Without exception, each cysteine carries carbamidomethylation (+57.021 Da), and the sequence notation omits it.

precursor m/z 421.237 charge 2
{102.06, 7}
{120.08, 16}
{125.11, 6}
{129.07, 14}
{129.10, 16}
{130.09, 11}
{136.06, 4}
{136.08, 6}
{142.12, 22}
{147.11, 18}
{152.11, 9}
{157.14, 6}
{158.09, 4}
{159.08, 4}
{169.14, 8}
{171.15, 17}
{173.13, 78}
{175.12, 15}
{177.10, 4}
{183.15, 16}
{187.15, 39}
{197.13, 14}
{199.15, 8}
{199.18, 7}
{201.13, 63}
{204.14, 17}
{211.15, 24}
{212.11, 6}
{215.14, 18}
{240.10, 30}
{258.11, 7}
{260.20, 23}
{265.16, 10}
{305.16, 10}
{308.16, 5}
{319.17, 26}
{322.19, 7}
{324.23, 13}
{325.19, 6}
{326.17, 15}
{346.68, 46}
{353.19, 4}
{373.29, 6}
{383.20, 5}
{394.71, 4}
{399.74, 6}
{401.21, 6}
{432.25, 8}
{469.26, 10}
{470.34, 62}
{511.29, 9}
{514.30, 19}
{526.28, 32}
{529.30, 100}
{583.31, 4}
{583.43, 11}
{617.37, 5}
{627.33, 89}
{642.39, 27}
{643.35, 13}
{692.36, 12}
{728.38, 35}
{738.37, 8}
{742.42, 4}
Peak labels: 175.12 -> y1, 322.19 -> y2, 469.26 -> y3, 526.28 -> y4, 627.33 -> y5, 728.38 -> y6, 215.14 -> b2, 158.09 -> y1-NH3, 305.16 -> y2-NH3, 197.13 -> b2-H2O, 187.15 -> a2, 120.08 -> imm F
Top candidate: LTTGFFR
Chance of being right: 99%
Elemental formula: C40H60N10O10
Calculated mass: 840.4494 Da
Intensity explained: 25%
Neutral mass: 840.459 Da
Stretches of unproven order: none

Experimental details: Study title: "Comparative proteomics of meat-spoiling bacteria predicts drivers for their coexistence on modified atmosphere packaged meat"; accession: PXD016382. Experimental condition: material: bacterial cells; medium: meat simulation medium; time: exponential growth phase. The protease here was trypsin. Note that the data were acquired on Q Exactive HF-X with HCD fragmentation.